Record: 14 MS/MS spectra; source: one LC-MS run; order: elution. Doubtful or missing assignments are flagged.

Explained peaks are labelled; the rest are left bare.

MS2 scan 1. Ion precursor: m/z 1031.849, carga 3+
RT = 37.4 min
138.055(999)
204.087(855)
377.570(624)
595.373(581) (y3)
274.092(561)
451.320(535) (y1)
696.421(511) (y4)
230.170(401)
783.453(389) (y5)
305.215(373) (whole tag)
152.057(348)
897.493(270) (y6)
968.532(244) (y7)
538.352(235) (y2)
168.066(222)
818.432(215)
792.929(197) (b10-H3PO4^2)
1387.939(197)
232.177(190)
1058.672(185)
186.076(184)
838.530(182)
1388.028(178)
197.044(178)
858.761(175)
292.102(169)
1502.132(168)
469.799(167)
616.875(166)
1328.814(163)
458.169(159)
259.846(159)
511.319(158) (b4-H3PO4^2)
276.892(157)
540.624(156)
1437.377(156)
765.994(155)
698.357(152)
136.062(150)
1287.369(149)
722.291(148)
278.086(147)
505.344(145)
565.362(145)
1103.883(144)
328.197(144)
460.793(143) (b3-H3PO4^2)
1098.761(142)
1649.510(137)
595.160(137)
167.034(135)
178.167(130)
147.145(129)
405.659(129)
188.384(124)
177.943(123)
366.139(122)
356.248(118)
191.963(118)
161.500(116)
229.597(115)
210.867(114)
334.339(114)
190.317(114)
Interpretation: [TMTpro]-K[TMTpro]NS[Phospho]TSSTSNSSAGNNANSTGSK[TMTpro] (speculative); [TMTpro]-K[TMTpro]NST[Phospho]SSTSNSSAGNNANSTGSK[TMTpro] (speculative); [TMTpro]-K[TMTpro]NSTSSTSNS[Phospho]SAGNNANSTGSK[TMTpro] (speculative)
The site of the modification is ambiguous.

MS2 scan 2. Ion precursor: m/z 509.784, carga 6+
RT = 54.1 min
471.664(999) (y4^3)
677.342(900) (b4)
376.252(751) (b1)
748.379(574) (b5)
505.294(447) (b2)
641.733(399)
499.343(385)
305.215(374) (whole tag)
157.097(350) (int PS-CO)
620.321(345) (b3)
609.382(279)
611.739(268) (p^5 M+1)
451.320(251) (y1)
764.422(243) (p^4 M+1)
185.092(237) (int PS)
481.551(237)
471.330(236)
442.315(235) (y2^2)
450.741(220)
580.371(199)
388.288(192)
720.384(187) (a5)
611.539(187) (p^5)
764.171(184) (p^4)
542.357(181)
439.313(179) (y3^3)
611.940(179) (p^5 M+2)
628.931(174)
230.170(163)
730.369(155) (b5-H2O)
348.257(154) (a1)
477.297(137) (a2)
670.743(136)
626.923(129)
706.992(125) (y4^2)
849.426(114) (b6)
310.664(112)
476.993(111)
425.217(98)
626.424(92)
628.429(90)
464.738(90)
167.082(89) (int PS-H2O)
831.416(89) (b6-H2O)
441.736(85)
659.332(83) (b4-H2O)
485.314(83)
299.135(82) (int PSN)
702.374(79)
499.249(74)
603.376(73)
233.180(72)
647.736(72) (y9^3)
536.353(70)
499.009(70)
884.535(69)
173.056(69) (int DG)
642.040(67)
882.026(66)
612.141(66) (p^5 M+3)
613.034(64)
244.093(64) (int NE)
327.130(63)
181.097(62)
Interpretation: [TMTpro]-AEDGATPS[Phospho]PSNETPK[TMTpro]K[TMTpro]K[TMTpro] (tentative); [TMTpro]-AEDGATPSPSNET[Phospho]PK[TMTpro]K[TMTpro]K[TMTpro] (speculative); [TMTpro]-AEDGATPSPS[Phospho]NETPK[TMTpro]K[TMTpro]K[TMTpro] (speculative)
The site of the modification is ambiguous.

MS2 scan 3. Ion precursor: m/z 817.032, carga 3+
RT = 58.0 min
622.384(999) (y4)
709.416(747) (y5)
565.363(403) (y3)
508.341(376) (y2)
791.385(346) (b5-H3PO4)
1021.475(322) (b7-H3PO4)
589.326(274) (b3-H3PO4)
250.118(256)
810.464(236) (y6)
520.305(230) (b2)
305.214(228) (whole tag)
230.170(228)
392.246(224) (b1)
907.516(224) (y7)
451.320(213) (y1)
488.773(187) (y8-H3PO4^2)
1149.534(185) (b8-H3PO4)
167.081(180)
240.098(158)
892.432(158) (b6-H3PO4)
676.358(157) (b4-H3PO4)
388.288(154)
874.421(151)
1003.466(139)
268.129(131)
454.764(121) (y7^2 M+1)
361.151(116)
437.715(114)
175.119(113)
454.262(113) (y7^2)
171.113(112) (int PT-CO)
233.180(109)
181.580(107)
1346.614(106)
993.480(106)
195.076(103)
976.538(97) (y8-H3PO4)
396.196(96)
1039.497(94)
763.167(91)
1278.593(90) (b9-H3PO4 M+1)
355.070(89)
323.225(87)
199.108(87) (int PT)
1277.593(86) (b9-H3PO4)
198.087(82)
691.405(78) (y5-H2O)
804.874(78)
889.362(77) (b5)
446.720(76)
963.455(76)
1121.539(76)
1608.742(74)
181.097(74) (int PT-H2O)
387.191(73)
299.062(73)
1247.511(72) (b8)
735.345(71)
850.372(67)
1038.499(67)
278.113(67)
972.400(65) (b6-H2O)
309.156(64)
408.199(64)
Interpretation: [TMTpro]-SQS[Phospho]SDTEQQS[Phospho]PTSGGGK[TMTpro] (fair); [TMTpro]-SQSS[Phospho]DTEQQS[Phospho]PTSGGGK[TMTpro] (speculative)
The site of the modification is ambiguous.

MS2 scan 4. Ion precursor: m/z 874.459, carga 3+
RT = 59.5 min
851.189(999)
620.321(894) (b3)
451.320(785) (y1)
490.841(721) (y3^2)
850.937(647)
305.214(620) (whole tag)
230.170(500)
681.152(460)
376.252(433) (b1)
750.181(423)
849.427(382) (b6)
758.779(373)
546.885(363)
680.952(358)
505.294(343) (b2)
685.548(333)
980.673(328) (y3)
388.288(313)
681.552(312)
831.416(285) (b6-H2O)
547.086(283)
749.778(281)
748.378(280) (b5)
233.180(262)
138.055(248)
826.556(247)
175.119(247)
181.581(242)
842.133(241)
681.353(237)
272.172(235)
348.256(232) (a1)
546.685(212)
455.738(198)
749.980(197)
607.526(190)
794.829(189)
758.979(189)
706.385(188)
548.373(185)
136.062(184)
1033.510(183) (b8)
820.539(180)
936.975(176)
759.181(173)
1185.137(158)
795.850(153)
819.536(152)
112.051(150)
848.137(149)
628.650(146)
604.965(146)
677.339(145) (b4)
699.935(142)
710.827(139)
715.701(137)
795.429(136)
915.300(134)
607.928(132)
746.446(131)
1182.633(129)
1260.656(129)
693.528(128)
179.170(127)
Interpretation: [TMTpro]-AEDGATPSPSNET[Phospho]PK[TMTpro]K[TMTpro] (fair); [TMTpro]-AEDGATPSPS[Phospho]NETPK[TMTpro]K[TMTpro] (speculative)
The site of the modification is ambiguous.

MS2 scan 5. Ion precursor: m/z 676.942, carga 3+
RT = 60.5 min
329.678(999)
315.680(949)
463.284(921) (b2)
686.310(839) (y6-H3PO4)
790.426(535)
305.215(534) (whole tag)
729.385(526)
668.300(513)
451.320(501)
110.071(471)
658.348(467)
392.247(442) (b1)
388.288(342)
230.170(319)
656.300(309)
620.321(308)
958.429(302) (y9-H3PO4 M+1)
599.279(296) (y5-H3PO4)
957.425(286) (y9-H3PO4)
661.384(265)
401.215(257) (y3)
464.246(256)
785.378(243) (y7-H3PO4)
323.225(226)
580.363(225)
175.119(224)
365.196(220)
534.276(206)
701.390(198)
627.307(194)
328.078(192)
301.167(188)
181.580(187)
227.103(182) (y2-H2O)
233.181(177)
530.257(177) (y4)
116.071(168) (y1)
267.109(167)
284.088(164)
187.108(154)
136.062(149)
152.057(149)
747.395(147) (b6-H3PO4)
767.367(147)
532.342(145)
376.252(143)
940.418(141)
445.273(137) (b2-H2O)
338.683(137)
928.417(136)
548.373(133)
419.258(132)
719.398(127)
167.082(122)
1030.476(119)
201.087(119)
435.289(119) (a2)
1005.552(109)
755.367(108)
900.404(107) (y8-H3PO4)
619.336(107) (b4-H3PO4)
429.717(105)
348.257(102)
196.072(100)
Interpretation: [TMTpro]-SASS[Phospho]GAEGDVSS[Phospho]EREP (tentative); [TMTpro]-SAS[Phospho]SGAEGDVSS[Phospho]EREP (speculative); [TMTpro]-SASS[Phospho]GAEGDVS[Phospho]SEREP (speculative)
The site of the modification is ambiguous.

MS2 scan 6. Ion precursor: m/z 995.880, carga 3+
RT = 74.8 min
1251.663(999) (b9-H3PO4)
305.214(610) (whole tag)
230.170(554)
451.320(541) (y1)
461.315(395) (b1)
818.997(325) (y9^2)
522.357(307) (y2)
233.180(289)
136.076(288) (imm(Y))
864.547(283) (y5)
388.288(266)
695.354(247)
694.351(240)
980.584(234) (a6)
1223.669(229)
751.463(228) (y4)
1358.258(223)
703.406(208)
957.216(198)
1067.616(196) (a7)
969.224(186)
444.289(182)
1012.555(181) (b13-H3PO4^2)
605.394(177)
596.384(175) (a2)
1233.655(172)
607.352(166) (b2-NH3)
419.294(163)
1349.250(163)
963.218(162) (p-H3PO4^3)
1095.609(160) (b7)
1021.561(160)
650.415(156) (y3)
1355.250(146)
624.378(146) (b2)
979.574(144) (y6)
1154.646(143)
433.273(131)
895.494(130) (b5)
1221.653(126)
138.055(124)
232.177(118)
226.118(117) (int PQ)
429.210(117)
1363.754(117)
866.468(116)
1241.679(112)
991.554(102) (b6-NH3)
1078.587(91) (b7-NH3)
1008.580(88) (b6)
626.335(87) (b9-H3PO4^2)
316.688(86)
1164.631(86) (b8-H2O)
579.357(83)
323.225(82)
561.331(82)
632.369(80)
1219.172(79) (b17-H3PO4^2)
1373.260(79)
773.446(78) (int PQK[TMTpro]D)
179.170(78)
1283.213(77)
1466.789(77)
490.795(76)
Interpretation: [TMTpro]-RYPSSISSS[Phospho]PQK[TMTpro]DLTQAK[TMTpro] (good); [TMTpro]-RYPSSISS[Phospho]SPQK[TMTpro]DLTQAK[TMTpro] (speculative)
The site of the modification is ambiguous.
Molecular formula: C109[13C]21H217N28[15N]6O42P; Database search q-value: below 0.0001

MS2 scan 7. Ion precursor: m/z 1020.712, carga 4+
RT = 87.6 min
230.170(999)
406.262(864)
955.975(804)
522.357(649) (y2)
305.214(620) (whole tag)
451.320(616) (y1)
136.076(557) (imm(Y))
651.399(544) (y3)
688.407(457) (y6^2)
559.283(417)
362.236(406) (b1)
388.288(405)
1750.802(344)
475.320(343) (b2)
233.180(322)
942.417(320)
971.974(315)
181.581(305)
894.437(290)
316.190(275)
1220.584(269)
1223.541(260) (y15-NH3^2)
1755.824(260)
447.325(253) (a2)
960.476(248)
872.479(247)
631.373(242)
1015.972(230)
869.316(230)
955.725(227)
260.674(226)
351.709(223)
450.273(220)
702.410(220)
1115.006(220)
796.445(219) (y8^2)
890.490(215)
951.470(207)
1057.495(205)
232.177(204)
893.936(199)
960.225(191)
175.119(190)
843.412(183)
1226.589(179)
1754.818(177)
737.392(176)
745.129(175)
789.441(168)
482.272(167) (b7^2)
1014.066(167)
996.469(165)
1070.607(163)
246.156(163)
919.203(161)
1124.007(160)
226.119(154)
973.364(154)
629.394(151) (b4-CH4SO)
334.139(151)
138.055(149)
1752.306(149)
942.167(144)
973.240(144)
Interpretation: [TMTpro]-GLM[Oxidation]AGGRPEGQY[Phospho]S[Phospho]EDEDTDTDEYK[TMTpro]EAK[TMTpro] (speculative); [TMTpro]-GLM[Oxidation]AGGRPEGQYS[Phospho]EDEDT[Phospho]DTDEYK[TMTpro]EAK[TMTpro] (speculative); [TMTpro]-GLM[Oxidation]AGGRPEGQY[Phospho]SEDEDT[Phospho]DTDEYK[TMTpro]EAK[TMTpro] (speculative); [TMTpro]-GLM[Oxidation]AGGRPEGQYSEDEDT[Phospho]DT[Phospho]DEYK[TMTpro]EAK[TMTpro] (speculative)
The site of the modification is ambiguous.

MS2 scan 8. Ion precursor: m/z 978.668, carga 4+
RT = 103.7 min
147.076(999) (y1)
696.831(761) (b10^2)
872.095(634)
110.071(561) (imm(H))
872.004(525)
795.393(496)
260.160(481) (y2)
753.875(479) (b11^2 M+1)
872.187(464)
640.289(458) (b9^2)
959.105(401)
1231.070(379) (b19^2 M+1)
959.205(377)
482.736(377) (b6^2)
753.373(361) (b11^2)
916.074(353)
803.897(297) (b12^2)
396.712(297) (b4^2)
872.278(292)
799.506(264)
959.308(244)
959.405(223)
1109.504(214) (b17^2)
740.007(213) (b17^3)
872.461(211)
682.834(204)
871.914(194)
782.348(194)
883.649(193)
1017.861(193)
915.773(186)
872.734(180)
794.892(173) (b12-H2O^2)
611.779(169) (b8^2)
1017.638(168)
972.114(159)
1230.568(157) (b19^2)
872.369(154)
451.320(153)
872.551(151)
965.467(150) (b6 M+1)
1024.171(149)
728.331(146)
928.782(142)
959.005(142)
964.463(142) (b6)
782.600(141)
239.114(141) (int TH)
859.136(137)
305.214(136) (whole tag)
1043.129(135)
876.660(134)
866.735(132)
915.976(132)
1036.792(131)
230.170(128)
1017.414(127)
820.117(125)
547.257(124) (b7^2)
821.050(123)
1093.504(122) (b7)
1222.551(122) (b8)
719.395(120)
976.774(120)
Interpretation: [TMTpro]-TRDDGDEEGLLTHSEEELEHS[Phospho]QDTDADDGALQ (tentative); [TMTpro]-TRDDGDEEGLLTHSEEELEHSQDT[Phospho]DADDGALQ (speculative)
The site of the modification is ambiguous.

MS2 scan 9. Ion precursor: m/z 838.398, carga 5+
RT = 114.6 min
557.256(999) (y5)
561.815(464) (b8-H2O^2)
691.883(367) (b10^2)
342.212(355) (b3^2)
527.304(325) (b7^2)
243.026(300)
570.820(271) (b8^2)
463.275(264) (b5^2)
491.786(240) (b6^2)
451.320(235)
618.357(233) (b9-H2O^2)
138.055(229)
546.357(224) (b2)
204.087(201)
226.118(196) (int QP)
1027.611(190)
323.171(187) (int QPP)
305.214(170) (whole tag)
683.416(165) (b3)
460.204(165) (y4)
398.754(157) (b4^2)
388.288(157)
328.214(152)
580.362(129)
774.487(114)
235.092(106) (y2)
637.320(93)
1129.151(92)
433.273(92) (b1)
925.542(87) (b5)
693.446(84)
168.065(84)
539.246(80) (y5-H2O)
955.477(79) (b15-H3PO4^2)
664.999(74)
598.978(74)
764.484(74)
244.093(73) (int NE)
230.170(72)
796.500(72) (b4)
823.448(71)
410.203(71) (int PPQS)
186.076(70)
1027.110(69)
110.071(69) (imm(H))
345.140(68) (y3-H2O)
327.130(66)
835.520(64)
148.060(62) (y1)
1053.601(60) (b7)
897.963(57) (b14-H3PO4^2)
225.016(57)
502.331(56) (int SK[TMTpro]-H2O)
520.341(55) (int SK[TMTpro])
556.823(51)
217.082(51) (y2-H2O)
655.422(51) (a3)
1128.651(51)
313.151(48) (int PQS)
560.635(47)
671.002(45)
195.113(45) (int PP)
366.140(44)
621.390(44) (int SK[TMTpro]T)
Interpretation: [TMTpro]-QLHLEGASLELS[Phospho]DDDTESK[TMTpro]TSDVNETQPPQSE (tentative); [TMTpro]-QLHLEGAS[Phospho]LELSDDDTESK[TMTpro]TSDVNETQPPQSE (speculative)
The site of the modification is ambiguous.

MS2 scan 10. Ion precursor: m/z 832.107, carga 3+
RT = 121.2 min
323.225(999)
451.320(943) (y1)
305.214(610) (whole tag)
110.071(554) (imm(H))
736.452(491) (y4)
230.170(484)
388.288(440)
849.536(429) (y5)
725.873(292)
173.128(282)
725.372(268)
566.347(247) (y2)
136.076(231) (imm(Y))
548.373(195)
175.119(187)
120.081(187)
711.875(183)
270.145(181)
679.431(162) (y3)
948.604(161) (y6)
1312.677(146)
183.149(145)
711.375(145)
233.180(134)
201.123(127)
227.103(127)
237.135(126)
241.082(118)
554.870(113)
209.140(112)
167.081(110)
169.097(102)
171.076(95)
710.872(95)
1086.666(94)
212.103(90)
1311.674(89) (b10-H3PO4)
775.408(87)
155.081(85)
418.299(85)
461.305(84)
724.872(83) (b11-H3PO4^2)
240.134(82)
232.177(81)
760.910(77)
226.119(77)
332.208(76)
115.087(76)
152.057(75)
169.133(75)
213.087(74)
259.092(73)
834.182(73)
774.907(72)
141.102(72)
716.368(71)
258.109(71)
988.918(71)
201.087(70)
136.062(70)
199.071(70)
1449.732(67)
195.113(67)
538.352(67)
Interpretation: [TMTpro]-SLS[Phospho]TSGESLYHVLGLDK[TMTpro] (speculative); [TMTpro]-SLST[Phospho]SGESLYHVLGLDK[TMTpro] (speculative); [TMTpro]-SLSTS[Phospho]GESLYHVLGLDK[TMTpro] (speculative); [TMTpro]-S[Phospho]LSTSGESLYHVLGLDK[TMTpro] (speculative)
The site of the modification is ambiguous.

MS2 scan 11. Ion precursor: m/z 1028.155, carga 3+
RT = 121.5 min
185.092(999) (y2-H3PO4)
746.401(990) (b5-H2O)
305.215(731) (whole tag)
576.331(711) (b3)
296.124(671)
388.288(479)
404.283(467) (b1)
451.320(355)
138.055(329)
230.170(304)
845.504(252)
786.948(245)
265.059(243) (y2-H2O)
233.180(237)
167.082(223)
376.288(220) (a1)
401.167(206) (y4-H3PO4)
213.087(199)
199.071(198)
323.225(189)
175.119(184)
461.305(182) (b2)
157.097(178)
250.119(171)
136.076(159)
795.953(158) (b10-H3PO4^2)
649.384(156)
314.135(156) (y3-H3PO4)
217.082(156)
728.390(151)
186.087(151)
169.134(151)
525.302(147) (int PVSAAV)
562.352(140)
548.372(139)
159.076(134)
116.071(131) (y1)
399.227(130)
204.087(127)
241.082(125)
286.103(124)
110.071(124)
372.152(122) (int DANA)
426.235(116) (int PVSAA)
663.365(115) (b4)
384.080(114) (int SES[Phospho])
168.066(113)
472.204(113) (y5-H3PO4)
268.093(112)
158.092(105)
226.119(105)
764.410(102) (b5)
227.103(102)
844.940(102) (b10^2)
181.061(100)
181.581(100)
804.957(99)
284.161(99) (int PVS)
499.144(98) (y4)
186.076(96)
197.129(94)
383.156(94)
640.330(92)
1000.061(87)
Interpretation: [TMTpro]-VGDSTPVS[Phospho]EK[TMTpro]PVSAAVDANASES[Phospho]P (tentative); [TMTpro]-VGDST[Phospho]PVSEK[TMTpro]PVSAAVDANASES[Phospho]P (speculative)
The site of the modification is ambiguous.

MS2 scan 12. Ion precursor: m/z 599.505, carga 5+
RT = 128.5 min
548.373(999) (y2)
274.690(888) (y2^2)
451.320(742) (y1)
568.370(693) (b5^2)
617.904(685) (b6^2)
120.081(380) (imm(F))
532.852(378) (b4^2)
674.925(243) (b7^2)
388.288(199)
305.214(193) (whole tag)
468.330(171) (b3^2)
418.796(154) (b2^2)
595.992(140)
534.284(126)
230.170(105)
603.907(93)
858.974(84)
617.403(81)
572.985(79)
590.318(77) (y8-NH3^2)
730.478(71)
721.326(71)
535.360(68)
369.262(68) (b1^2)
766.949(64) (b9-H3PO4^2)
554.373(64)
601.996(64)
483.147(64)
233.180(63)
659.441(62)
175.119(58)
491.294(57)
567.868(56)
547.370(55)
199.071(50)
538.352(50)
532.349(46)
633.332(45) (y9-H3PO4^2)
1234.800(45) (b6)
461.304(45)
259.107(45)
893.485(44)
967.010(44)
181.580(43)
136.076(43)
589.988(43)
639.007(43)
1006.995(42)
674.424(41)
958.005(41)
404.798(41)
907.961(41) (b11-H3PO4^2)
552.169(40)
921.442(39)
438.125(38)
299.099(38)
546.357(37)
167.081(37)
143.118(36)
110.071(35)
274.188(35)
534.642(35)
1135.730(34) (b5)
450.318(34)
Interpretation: [TMTpro]-K[TMTpro]VVEAVNS[Phospho]DS[Phospho]DSEFGIPK[TMTpro] (fair); [TMTpro]-K[TMTpro]VVEAVNS[Phospho]DSDS[Phospho]EFGIPK[TMTpro] (speculative)
The site of the modification is ambiguous.

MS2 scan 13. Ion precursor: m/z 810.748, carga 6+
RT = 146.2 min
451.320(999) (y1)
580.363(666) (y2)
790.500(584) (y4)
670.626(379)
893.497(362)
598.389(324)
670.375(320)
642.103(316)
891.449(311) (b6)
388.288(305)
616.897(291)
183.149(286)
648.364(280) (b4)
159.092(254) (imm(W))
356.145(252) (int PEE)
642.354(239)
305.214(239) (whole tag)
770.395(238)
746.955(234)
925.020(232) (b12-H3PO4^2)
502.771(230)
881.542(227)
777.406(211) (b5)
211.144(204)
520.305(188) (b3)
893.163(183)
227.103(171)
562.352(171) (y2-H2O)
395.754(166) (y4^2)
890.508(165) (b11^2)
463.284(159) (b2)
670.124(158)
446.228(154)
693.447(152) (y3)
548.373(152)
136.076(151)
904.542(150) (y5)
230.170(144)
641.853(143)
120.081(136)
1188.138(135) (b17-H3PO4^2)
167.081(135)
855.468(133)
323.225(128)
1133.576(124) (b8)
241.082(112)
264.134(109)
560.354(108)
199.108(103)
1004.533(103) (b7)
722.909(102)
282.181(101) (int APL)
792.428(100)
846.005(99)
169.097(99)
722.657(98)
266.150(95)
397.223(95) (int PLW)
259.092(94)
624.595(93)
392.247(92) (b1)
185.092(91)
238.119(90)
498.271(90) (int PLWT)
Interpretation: [TMTpro]-SAGQENLETLK[TMTpro]S[Phospho]PETQAPLWTPEEINQGAM[Oxidation]NPLEK[TMTpro] (fair); [TMTpro]-SAGQENLET[Phospho]LK[TMTpro]SPETQAPLWTPEEINQGAM[Oxidation]NPLEK[TMTpro] (speculative)
The site of the modification is ambiguous.

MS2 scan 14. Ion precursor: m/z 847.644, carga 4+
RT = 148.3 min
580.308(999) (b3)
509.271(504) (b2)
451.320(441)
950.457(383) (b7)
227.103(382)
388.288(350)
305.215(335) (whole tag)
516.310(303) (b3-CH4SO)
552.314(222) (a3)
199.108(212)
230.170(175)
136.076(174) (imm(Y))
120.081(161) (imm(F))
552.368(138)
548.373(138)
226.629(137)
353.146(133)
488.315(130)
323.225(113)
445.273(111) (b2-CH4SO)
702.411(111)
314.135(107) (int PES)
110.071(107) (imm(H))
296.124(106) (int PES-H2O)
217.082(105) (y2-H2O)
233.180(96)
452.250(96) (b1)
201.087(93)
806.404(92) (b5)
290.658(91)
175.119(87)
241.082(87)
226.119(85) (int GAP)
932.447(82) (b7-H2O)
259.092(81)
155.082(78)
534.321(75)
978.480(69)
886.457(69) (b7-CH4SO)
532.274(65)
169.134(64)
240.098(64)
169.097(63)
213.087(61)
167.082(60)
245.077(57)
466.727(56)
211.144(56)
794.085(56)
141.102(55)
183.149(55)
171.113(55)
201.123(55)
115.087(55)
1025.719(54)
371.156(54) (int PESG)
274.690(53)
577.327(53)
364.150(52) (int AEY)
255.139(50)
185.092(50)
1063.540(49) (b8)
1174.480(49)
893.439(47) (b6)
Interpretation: [TMTpro]-M[Oxidation]GAPESGLAEYLFDK[TMTpro]HTLGDS[Phospho]DNES (speculative); [TMTpro]-M[Oxidation]GAPESGLAEY[Phospho]LFDK[TMTpro]HTLGDSDNES (speculative); [TMTpro]-M[Oxidation]GAPESGLAEYLFDK[TMTpro]HT[Phospho]LGDSDNES (speculative); [TMTpro]-M[Oxidation]GAPESGLAEYLFDK[TMTpro]HTLGDSDNES[Phospho] (speculative)
The site of the modification is ambiguous.

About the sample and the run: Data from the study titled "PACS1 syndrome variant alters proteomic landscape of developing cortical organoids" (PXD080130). Sample source (organism): Homo sapiens. Organoids were sonicated and digested with trypsin on S-Traps, then labelled in five TMTpro 16-plexes with a pooled reference channel. Peptides were split for high-pH reverse-phase fractionation (8 fractions) and Fe-NTA phosphopeptide enrichment (5 fractions), then analysed on an Orbitrap Fusion Lumos. Recorded for this sample: material: cortical organoids. The sample was digested using trypsin. The peptide ions were fragmented by HCD; the mass spectrometer was Orbitrap Fusion Lumos.